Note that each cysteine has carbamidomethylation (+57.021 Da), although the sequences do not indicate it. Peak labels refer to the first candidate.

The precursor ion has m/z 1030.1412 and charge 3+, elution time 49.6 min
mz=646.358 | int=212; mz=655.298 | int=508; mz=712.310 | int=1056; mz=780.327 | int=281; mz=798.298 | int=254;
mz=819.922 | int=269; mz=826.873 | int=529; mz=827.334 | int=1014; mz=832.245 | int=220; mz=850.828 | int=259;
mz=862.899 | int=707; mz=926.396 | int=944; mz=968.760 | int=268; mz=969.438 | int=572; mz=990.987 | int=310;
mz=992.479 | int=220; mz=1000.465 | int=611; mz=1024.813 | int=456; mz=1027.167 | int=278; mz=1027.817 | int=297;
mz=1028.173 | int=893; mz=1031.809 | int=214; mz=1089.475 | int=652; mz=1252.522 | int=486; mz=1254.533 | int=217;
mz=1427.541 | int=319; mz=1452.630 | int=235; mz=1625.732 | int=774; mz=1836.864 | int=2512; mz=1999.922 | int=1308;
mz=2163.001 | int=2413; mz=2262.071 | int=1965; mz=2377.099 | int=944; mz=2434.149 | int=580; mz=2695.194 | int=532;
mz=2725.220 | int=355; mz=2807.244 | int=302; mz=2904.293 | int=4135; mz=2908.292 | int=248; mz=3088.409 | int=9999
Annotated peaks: 655.298 -> y5 | 712.310 -> y6 | 827.334 -> y7 | 926.396 -> y8 | 1089.475 -> y9 | 1252.522 -> y10 | 2807.244 -> y24 | 2904.293 -> y25 | 1452.630 -> y25^2 | 968.760 -> y25^3 | 1836.864 -> b17 | 1999.922 -> b18 | 1000.465 -> b18^2 | 2163.001 -> b19 | 2262.071 -> b20 | 2377.099 -> b21 | 2434.149 -> b22 | 3088.409 -> parent
Sequence: AIPAPYNHSNIDSDEVLYYVDGDFMSR
Probability: 90%
Not ruled out: none
Mods: none | Formula: C137H198N34O46S | Share of listed intensity explained: 78% | Cleavages seen: 8 of 26 | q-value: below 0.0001 | Neutral mass: 3087.402 Da | Order taken from the database: A1-I2, A4-L17, D23-R27

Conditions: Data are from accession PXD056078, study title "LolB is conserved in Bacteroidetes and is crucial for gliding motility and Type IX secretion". This sample is of Flavobacterium johnsoniae origin. Cleaved with trypsin. The instrument used was timsTOF Pro.